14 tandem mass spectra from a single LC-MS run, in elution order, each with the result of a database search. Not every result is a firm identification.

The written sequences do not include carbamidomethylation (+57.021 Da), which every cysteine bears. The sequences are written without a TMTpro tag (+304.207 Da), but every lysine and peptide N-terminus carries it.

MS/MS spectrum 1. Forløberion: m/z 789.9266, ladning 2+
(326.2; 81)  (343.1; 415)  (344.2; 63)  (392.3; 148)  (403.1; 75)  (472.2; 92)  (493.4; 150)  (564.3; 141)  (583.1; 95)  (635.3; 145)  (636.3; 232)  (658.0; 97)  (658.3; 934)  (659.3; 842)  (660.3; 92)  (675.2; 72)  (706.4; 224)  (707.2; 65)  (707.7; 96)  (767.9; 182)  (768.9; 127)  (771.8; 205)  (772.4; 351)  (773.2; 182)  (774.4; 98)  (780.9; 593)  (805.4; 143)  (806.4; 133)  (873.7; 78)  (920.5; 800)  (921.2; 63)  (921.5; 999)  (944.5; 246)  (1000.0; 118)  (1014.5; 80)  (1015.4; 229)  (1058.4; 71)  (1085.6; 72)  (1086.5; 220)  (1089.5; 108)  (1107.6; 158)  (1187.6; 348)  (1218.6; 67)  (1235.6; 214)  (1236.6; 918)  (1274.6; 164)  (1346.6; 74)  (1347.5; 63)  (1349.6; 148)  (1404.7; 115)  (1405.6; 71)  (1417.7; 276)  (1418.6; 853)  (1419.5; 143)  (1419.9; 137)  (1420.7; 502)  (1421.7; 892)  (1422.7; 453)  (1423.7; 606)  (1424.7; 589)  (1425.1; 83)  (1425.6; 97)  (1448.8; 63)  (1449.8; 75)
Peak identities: 658.3 (y6) | 920.5 (b7) | 343.1 (y3) | 706.4 (b5) | 1235.6 (b10) | 493.4 (b2) | 392.3 (b1) | 635.3 (b4) | 805.4 (b6) | 564.3 (b3) | 472.2 (y4) | 326.2 (y3-NH3) | 1014.5 (y10) | 1085.6 (y11) | 1218.6 (b10-NH3) | 707.2 (b5 iso1)
Possible sequences:
1. STAAAVDSVEPAR selected as M+1 [99%]
Theoretical neutral mass: 1576.8381 Da
From protein: 1-deoxy-D-xylulose-5-phosphate synthase (dxs, A0A291QIA1)
Residues: 630-642
Measured neutral mass: 1577.839 Da (M+1 peak)

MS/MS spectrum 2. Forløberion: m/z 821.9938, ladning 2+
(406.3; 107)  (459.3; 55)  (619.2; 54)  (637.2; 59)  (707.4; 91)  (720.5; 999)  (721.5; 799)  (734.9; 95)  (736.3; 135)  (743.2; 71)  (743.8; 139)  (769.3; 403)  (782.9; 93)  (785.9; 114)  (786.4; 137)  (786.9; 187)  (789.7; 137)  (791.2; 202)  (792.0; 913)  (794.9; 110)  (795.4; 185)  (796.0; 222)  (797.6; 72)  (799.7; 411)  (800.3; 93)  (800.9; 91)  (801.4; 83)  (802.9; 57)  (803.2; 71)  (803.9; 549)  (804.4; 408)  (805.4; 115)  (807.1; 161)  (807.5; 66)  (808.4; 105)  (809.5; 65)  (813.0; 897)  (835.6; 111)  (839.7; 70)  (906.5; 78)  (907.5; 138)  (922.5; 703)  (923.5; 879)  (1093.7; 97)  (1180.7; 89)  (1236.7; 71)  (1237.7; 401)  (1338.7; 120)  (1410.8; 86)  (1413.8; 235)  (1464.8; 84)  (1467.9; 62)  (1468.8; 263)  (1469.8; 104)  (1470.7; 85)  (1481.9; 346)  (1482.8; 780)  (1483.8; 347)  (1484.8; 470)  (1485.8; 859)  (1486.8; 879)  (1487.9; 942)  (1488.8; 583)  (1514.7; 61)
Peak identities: 720.5 (y3) | 922.5 (b7) | 736.3 (b5) | 835.6 (y4) | 406.3 (b1) | 906.5 (y5) | 1236.7 (y9) | 807.5 (b6) | 1467.9 (b9) | 637.2 (b4)
Possible sequences:
1. TGSSVADIKR selected as M+1 [98%]
Theoretical neutral mass: 1640.9707 Da
From protein: Malate dehydrogenase (mdh, A0A291QDZ5)
Residues: 172-181
Measured neutral mass: 1641.973 Da (M+1 peak)

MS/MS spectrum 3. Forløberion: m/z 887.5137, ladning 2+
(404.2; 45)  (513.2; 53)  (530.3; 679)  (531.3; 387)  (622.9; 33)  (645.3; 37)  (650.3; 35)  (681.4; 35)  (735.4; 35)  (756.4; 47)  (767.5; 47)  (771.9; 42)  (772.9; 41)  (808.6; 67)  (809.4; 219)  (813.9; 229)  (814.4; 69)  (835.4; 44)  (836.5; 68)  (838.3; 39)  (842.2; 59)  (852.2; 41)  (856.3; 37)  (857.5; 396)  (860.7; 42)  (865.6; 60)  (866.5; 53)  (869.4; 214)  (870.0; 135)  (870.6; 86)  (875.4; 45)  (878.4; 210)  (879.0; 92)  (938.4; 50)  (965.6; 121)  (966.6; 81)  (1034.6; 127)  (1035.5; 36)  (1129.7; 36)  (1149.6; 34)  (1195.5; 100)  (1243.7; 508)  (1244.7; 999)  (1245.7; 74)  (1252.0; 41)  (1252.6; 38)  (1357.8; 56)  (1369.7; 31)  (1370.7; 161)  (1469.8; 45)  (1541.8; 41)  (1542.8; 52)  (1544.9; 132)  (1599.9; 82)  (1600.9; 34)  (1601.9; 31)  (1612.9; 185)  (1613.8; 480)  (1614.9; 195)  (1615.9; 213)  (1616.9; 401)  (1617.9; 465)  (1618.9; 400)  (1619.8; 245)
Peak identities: 530.3 (y5) | 1243.7 (b5) | 965.6 (b3) | 966.6 (b3 iso1) | 836.5 (b2) | 513.2 (y5-NH3) | 404.2 (b1) | 1541.8 (b8) | 645.3 (y6) | 1369.7 (y9)
Possible sequences:
1. VKEYDLGQGR selected as M+1 [98%]
Theoretical neutral mass: 1772.0078 Da
From protein: TolB protein (KY5_0227c, A0A291Q171)
Residues: 352-361
Measured neutral mass: 1773.013 Da (M+1 peak)

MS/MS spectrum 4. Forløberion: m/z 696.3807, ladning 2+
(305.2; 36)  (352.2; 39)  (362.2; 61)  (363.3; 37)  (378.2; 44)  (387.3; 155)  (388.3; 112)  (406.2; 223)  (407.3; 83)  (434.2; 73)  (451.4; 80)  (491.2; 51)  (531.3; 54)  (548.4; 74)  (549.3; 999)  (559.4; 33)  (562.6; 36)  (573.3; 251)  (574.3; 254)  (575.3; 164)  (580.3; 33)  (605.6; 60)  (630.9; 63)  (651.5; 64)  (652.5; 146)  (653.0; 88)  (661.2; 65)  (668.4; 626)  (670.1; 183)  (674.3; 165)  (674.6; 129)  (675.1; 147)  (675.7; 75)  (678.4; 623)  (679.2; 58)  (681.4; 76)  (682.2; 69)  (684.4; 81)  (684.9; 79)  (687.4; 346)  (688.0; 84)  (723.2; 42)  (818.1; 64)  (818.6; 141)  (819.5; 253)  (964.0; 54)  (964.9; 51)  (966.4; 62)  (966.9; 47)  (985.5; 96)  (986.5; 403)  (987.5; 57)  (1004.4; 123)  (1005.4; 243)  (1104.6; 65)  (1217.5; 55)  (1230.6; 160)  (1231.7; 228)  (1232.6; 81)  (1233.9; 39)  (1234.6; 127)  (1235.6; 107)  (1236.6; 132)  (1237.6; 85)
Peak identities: 986.5 (b7-H2O) | 574.3 (b3) | 573.3 (y5) | 406.2 (b1) | 387.3 (y3) | 1004.4 (b7) | 985.5 (y9) | 407.3 (b1 iso1) | 987.5 (b7-H2O iso1) | 378.2 (a1)
Possible sequences:
1. TPAEDADVLR selected as M+1 [98%]
Theoretical neutral mass: 1389.7424 Da
From protein: N-acetyltransferase domain-containing protein (KY5_0299c, A0A291Q1D5)
Residues: 12-21
Measured neutral mass: 1390.747 Da (M+1 peak)

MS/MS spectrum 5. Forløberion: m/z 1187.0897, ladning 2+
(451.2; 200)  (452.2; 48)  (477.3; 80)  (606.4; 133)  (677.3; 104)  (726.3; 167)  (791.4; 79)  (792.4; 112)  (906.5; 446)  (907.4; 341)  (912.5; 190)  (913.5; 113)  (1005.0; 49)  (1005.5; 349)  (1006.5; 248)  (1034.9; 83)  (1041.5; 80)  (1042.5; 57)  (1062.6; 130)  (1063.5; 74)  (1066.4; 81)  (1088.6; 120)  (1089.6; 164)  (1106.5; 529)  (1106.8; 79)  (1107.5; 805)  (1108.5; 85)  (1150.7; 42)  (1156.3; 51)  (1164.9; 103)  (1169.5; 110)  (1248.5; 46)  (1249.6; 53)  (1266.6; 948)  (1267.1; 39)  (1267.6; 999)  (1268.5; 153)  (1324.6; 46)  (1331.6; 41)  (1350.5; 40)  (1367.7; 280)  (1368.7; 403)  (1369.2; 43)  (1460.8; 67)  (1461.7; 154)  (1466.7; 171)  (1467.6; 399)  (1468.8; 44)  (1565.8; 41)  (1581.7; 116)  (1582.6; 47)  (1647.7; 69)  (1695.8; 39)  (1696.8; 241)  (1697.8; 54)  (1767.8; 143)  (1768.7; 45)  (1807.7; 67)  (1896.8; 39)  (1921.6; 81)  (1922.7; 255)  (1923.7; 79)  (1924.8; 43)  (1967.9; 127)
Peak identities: 1266.6 (y7) | 1106.5 (b8) | 906.5 (b6) | 1005.5 (b7) | 1367.7 (y8) | 1006.5 (b7 iso1) | 451.2 (y1) | 912.5 (y4) | 1466.7 (y9) | 726.3 (y3) | 1089.6 (b8-NH3) | 606.4 (b3) | 1088.6 (b8-H2O) | 1581.7 (y10) | 913.5 (y4 iso1) | 1169.5 (y6) | 677.3 (b4) | 477.3 (b2) | 1041.5 (y5) | 791.4 (b5) | 1460.8 (b11) | 1042.5 (y5 iso1) | 1249.6 (y7-NH3) | 452.2 (y1 iso1) | 1582.6 (y10 iso1) | 1248.5 (y7-H2O) | 1331.6 (b10) | 1350.5 (y8-NH3) | 1695.8 (y11)
Possible sequences:
1. TAEANDVTPQEWCDK selected as M+1 [80%]
2. TAEAN(deam)DVTPQEWCDK [15%]
The 1 Da shift has two readings: isotope or deamidation.
From protein: Methionine--tRNA ligase (metG, A0A291QCJ5)
Residues: 72-86
Measured neutral mass: 2372.165 Da (M+1 peak)

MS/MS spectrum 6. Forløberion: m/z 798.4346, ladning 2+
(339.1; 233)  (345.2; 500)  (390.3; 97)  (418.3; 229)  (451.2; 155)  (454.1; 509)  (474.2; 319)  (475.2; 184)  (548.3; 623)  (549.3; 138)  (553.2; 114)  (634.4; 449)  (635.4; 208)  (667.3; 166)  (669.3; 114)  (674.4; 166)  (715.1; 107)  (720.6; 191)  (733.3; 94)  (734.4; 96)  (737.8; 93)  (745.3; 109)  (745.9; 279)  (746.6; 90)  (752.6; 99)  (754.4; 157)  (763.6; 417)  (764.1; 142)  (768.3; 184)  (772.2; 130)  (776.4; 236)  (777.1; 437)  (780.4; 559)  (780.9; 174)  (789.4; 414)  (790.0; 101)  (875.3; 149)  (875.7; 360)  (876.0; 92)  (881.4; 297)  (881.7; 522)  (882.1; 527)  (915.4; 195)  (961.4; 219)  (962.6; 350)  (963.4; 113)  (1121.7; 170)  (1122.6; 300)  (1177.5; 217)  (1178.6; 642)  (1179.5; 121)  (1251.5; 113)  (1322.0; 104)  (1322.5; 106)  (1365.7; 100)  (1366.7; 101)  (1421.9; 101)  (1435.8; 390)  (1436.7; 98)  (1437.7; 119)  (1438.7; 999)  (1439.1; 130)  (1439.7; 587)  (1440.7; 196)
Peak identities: 345.2 (y3) | 634.4 (b3) | 789.4 (precursor-H2O++) | 474.2 (y4) | 418.3 (b1) | 961.4 (y9) | 1177.5 (y11) | 635.4 (b3 iso1) | 1121.7 (b8) | 390.3 (a1) | 733.3 (b4)
Possible sequences:
1. ITDVTATDELGR selected as M+1 [45%]
Measured neutral mass: 1594.855 Da (M+1 peak)

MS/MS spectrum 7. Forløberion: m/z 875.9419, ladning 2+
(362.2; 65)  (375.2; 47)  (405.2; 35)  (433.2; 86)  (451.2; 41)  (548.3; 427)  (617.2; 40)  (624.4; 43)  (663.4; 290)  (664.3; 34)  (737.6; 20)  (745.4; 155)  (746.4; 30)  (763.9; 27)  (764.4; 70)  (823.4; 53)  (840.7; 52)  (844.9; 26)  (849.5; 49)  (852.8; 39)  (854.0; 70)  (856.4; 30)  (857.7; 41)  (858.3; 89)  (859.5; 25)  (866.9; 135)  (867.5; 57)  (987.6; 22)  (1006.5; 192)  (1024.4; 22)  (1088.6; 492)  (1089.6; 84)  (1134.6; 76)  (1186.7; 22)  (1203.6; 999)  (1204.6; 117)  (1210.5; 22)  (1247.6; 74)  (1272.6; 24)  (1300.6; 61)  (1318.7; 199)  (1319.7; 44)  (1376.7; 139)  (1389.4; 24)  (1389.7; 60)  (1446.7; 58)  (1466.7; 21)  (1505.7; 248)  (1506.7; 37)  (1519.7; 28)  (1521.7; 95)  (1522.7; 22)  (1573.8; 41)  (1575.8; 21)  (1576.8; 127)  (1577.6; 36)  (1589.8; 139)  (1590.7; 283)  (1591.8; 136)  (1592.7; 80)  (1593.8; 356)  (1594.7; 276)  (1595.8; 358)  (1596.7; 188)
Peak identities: 1203.6 (y10) | 1088.6 (y9) | 548.3 (b3) | 663.4 (b4) | 1505.7 (b11) | 1318.7 (y11) | 1006.5 (b7) | 745.4 (y6) | 1376.7 (b10) | 866.9 (precursor-H2O++) | 1576.8 (b12) | 1204.6 (y10 iso1) | 433.2 (b2) | 1089.6 (y9 iso1) | 1134.6 (b8) | 1247.6 (b9) | 764.4 (b5) | 362.2 (b1) | 1300.6 (y11-H2O) | 1389.7 (y12) | 849.5 (a6) | 375.2 (y3) | 1319.7 (y11 iso1) | 1506.7 (b11 iso1) | 1577.6 (b12 iso1) | 664.3 (b4 iso1) | 856.4 (y7-H2O) | 987.6 (y8)
Possible sequences:
1. GAN(deam)DTLEQLEEAR [99%]
Theoretical neutral mass: 1749.8706 Da
From protein: Superoxide dismutase (KY5_2762, A0A291Q7L3)
Residues: 39-51
Measured neutral mass: 1749.869 Da

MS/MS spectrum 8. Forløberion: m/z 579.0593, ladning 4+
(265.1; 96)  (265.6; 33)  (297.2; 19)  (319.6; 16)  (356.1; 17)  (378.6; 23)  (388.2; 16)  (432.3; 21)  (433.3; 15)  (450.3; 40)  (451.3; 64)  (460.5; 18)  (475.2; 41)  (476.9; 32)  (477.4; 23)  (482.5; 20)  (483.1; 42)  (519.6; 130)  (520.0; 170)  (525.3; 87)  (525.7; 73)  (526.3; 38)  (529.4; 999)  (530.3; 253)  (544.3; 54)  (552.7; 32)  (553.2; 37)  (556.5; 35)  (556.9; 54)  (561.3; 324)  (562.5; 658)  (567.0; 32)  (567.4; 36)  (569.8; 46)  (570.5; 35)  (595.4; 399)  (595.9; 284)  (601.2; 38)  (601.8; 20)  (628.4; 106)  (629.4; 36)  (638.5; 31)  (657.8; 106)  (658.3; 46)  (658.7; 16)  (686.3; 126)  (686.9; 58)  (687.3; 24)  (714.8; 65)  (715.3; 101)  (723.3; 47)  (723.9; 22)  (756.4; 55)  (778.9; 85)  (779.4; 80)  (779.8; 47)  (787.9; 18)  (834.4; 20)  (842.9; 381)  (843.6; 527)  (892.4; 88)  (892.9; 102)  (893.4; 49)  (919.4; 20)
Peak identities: 529.4 (y4) | 842.9 (b13++) | 530.3 (y4 iso1) | 686.3 (b10++) | 628.4 (y5) | 657.8 (b9++) | 892.9 (b14++) | 715.3 (b11++) | 265.1 (y4++) | 778.9 (b12++) | 756.4 (y6) | 475.2 (b2) | 629.4 (y5 iso1) | 556.5 (y10++) | 638.5 (b3) | 432.3 (y3)
Possible sequences:
1. GIYPDHVDLGGQQVPAWR selected as M+1 [99%]
Theoretical neutral mass: 2311.2034 Da
From protein: cAMP-binding proteins-catabolite gene activator and regulatory subunit of cAMP-dependent protein kinase (KY5_0683, A0A291Q1T7)
Residues: 361-378
Measured neutral mass: 2312.208 Da (M+1 peak)

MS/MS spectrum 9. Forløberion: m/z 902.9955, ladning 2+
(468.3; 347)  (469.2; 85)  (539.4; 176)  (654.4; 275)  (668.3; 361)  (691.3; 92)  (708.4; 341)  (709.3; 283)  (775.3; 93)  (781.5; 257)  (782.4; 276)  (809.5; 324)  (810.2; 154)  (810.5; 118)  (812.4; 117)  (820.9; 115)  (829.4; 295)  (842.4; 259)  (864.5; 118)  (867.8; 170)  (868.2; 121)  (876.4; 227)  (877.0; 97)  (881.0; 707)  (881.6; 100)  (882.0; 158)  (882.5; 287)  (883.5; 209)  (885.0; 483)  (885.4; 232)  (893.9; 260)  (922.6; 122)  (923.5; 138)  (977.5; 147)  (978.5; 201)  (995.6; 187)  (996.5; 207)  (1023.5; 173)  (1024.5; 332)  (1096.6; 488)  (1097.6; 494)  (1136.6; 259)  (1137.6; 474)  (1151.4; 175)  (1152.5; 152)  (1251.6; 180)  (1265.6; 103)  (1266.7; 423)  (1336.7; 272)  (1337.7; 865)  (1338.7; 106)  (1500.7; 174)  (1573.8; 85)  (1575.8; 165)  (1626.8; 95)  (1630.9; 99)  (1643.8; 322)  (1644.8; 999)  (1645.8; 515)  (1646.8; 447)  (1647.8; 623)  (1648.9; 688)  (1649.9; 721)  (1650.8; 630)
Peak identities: 1096.6 (b7) | 668.3 (b3) | 468.3 (b1) | 708.4 (y6) | 809.5 (y7) | 882.5 (b5) | 1336.7 (y12) | 1136.6 (y10) | 781.5 (b4) | 883.5 (b5 iso1) | 995.6 (b6) | 539.4 (b2) | 1023.5 (y9) | 977.5 (b6-H2O) | 922.6 (y8) | 864.5 (b5-H2O) | 1265.6 (y11) | 469.2 (b1 iso1)
Possible sequences:
1. YAELTITPYSSVR selected as M+1 [99%]
Theoretical neutral mass: 1802.9739 Da
From protein: Adenosine deaminase (KY5_5817, A0A291QHB6)
Residues: 106-118
Measured neutral mass: 1803.976 Da (M+1 peak)

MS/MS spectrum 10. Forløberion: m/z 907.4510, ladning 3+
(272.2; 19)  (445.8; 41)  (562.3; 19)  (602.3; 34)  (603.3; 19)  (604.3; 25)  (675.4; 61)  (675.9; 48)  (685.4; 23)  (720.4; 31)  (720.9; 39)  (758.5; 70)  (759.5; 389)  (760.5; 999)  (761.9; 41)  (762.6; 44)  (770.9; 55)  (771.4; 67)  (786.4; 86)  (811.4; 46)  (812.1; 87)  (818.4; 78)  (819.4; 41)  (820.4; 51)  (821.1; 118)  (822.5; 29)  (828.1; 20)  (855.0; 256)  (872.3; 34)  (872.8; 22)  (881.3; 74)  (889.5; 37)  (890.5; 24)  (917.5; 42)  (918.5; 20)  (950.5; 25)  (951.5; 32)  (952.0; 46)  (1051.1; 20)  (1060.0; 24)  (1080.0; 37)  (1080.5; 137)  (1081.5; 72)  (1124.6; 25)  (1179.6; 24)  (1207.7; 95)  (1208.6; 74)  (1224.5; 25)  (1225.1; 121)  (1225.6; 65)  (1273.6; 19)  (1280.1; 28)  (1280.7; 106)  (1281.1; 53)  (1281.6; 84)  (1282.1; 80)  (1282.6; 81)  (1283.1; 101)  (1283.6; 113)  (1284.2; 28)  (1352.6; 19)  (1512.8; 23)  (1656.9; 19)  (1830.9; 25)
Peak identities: 1080.5 (y10) | 1225.1 (b21++) | 1280.7 (y12) | 818.4 (y8) | 1081.5 (y10 iso1) | 770.9 (b12++) | 820.4 (b13++) | 811.4 (b13-H2O++) | 917.5 (y9) | 445.8 (b6++) | 819.4 (y8 iso1) | 602.3 (y6) | 951.5 (b15++) | 1124.6 (b8) | 1179.6 (y11) | 918.5 (y9 iso1) | 562.3 (b3) | 272.2 (y2)
Possible sequences:
1. AADRGDSFPFATVYVSESGGEPR selected as M+1 [99%]
Theoretical neutral mass: 2718.3210 Da
From protein: Lipoprotein (KY5_0159c, A0A291Q0Z9)
Residues: 314-336
Measured neutral mass: 2719.331 Da (M+1 peak)

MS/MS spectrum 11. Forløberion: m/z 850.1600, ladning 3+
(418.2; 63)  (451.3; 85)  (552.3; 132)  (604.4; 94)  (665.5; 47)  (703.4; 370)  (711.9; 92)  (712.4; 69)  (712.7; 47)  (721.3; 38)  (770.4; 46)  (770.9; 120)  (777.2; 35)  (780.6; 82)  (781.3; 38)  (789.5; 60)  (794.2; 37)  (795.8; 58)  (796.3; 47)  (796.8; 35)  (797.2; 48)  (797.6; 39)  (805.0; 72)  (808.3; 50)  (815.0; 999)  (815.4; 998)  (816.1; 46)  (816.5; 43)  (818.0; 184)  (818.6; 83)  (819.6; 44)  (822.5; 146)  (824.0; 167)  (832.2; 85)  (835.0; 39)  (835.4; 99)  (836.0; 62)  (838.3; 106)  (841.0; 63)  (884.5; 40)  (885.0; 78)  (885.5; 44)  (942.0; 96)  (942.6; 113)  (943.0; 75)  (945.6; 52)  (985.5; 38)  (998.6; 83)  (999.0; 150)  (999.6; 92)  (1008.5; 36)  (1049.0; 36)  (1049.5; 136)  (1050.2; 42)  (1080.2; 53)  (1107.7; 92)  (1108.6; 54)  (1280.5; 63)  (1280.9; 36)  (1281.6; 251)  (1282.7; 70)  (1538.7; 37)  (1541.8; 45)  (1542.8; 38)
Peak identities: 999.0 (b16++) | 1049.5 (b17++) | 552.3 (y2) | 770.9 (b12++) | 835.4 (b13++) | 942.0 (b15++) | 1107.7 (y7) | 711.9 (b11-H2O++) | 451.3 (y1) | 818.6 (y12++) | 780.6 (y4) | 1108.6 (y7 iso1) | 665.5 (y3) | 1008.5 (y6)
Possible sequences:
1. ALHSQAQLTSVVEVDITK selected as M+1 [85%]
Theoretical neutral mass: 2546.4565 Da
From protein: Dihydrolipoamide acetyltransferase component of pyruvate dehydrogenase complex (KY5_2166, A0A291Q6W9)
Residues: 372-389
Measured neutral mass: 2547.458 Da (M+1 peak)

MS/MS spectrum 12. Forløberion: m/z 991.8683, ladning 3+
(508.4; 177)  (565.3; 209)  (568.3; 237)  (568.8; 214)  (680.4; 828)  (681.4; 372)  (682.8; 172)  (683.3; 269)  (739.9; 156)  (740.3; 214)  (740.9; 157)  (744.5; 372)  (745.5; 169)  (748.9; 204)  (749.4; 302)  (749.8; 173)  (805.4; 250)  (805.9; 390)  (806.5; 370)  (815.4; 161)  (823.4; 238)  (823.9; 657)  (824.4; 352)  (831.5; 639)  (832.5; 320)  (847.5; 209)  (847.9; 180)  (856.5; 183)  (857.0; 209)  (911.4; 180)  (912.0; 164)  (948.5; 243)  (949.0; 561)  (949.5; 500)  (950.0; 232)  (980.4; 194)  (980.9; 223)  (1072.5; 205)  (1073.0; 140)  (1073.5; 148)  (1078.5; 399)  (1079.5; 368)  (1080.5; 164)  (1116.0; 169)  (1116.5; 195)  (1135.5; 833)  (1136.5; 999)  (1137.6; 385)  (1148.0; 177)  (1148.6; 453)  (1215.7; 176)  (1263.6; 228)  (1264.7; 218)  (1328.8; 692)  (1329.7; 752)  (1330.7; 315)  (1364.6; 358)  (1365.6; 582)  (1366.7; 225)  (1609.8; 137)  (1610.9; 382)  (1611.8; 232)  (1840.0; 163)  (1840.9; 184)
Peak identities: 1135.5 (y8) | 680.4 (y4) | 1328.8 (b10) | 823.9 (y13++) | 831.5 (b5) | 949.0 (b16++) | 1078.5 (y7) | 805.9 (b13++) | 681.4 (y4 iso1) | 744.5 (b4) | 1364.6 (y10) | 832.5 (b5 iso1) | 568.3 (y8++) | 1263.6 (y9) | 1264.7 (y9 iso1) | 565.3 (y3) | 1072.5 (y18++) | 748.9 (b12++) | 856.5 (b14++) | 1148.0 (b19++) | 508.4 (y2) | 682.8 (y10++) | 745.5 (b4 iso1) | 1116.0 (y19++) | 739.9 (y11++ or b12-H2O++) | 1609.8 (b13)
Possible sequences:
1. LVQVSPANTNPALTQGPDWN(deam)GGK [98%]
Theoretical neutral mass: 2972.5853 Da
From protein: Branched-chain amino acid ABC transporter, amino acid-binding protein (KY5_1964, A0A291Q5U5)
Residues: 133-155
Measured neutral mass: 2972.583 Da

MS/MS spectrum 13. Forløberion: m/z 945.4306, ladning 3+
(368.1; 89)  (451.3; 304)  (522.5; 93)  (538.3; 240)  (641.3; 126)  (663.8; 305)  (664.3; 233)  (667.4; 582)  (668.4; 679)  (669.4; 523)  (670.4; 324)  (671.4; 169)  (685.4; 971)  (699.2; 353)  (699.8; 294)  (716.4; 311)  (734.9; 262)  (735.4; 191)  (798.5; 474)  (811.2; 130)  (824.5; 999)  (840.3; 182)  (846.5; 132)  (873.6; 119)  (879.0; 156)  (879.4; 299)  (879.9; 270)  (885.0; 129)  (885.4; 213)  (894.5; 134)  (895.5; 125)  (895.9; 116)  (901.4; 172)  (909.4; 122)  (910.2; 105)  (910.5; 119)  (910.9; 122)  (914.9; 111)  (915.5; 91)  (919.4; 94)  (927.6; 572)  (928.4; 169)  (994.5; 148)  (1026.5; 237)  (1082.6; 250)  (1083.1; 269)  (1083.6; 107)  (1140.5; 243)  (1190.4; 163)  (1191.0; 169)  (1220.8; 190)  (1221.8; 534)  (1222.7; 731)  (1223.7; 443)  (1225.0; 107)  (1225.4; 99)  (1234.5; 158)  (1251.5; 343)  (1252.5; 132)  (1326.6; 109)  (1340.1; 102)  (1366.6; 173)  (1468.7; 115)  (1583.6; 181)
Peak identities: 1251.5 (y11) | 663.8 (b8++) | 1140.5 (b7) | 1026.5 (b6) | 840.3 (b5) | 1583.6 (b11) | 1366.6 (y12) | 1191.0 (b19++) | 1234.5 (b20++ or y11-NH3) | 1252.5 (y11 iso1) | 1468.7 (b10) | 1326.6 (b8) | 368.1 (y2)
Possible sequences:
1. SYVDAWNWAADPANGQQNSSWY [90%]
Theoretical neutral mass: 2833.2693 Da
From protein: Dipeptide-binding ABC transporter, periplasmic substrate-binding component (KY5_5211, A0A291QEU3)
Residues: 120-141
Measured neutral mass: 2833.270 Da
Peptide ends: one end was not made by the enzyme

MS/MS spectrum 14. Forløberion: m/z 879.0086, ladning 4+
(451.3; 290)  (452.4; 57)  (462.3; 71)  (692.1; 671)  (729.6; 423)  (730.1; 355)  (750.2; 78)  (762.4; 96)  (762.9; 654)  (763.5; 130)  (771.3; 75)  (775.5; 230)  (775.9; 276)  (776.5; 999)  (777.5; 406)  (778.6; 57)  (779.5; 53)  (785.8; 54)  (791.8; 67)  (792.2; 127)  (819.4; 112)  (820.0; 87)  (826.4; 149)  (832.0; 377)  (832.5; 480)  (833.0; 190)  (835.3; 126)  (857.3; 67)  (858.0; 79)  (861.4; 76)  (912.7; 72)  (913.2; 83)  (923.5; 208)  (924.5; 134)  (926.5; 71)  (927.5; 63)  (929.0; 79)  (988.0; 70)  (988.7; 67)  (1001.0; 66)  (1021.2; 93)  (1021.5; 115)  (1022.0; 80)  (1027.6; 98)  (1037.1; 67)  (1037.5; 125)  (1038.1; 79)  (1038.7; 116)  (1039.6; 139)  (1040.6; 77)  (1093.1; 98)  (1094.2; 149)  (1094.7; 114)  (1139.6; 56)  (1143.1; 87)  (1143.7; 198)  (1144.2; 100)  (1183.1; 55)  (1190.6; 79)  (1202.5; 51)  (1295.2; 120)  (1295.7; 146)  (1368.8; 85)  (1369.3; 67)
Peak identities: 776.5 (y4) | 832.5 (b10++) | 777.5 (y4 iso1) | 451.3 (y1) | 775.5 (b9++) | 923.5 (y5) | 924.5 (y5 iso1) | 1037.5 (b14++) | 1295.2 (b19++) | 1021.5 (y6-NH3) | 1143.1 (b16++ or y18-H2O++) | 1190.6 (b6-H2O) | 462.3 (y5++) | 452.4 (y1 iso1) | 1139.6 (y7)
Possible sequences:
1. AEKN(deam)GVELVLPVDVLVSTDFPDLK selected as M+2 [65%]
Measured neutral mass: 3512.005 Da (M+2 peak)

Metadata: Sample organism: Streptomyces formicae. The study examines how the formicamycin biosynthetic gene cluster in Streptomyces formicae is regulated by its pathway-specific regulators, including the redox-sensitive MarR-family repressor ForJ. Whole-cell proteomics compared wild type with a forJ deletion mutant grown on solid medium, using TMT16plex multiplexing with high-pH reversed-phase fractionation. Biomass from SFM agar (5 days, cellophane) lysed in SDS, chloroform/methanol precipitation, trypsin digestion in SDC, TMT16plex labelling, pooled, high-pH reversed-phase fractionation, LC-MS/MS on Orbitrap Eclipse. Recorded for this sample: material: whole-cell biomass; medium: SFM agar; time: 5 days growth. Digestion protease: trypsin. Instrument: Orbitrap Eclipse; fragmentation: CID. Fragment tolerance: 0.5 m/z.